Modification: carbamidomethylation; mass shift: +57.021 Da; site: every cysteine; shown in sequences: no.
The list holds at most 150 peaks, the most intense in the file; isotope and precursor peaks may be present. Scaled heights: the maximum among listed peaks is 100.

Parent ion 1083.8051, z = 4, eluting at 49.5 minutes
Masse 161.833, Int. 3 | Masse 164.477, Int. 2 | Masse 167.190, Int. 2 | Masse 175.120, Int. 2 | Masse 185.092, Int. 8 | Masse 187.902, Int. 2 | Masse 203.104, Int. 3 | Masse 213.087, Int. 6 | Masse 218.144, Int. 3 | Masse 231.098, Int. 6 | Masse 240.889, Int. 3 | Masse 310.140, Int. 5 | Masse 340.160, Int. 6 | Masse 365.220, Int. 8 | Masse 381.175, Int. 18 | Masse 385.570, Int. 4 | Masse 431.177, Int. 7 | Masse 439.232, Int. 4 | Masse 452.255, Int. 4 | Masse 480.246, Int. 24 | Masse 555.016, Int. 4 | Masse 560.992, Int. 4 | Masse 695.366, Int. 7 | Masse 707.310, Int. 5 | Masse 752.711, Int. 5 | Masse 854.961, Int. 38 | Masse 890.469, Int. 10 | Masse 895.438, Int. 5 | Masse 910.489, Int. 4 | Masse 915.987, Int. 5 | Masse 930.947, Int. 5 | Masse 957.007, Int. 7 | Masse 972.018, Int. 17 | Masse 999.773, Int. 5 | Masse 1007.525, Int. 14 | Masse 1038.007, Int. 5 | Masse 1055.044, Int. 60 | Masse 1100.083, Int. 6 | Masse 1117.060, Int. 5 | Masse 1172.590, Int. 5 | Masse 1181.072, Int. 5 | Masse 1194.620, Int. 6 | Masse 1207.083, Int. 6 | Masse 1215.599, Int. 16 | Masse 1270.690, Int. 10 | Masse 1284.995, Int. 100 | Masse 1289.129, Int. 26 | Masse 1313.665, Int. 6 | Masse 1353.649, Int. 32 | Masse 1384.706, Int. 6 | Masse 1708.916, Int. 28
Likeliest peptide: DPPAVPPHLQHSLLGNQGSMELAYAPQNVVLNHLYIENR
Reliability: 0.90
Modified residues: none; Formula: C193H299N55O57S; Theoretical neutral mass: 4331.1910 Da; Backbone bonds with an ion: 12 of 38; Protein match: SNF1-related protein kinase regulatory subunit beta-3 (KINB3, Q9ZUU8); Taxon: Arabidopsis thaliana; Observed mass: 4331.191 Da; Residues the ladder does not order: P6-L13, L14-L22, P26-V29, V30-N38
Matched peaks: 175.120 -> y1 | 185.092 -> a2 | 213.087 -> b2 | 310.140 -> b3 | 340.160 -> internal-PQN | 365.220 -> internal-PPAV | 381.175 -> b4 | 439.232 -> internal-PQNV | 480.246 -> b5 | 695.366 -> b13++ | 854.961 -> y14++ | 890.469 -> y15++ | 972.018 -> y16++ | 1007.525 -> y17++ | 1055.044 -> y38++++ | 1172.590 -> b11-NH3 | 1270.690 -> y10 | 1284.995 -> y34+++ | 1708.916 -> y14

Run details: This sample is of Arabidopsis thaliana origin. Cleaved with trypsin.